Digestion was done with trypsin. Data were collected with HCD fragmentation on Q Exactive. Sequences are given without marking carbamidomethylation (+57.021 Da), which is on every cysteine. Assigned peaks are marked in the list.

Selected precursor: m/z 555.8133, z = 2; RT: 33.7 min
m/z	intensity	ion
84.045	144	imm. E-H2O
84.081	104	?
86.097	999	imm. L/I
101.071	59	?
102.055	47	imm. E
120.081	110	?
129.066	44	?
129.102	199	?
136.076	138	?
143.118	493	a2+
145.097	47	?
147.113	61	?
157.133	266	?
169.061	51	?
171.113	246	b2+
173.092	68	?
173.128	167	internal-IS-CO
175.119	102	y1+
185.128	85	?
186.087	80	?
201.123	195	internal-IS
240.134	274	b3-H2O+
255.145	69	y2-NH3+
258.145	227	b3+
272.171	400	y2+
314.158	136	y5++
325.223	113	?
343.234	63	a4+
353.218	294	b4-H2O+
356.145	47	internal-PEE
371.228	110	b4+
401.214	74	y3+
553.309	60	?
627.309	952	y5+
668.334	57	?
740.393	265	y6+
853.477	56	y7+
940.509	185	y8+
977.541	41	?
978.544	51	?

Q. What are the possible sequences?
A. GISIIPEEPR
Reliability: confident, 99%
Runners-up: nothing close

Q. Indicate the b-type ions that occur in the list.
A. b2, b3 and b4.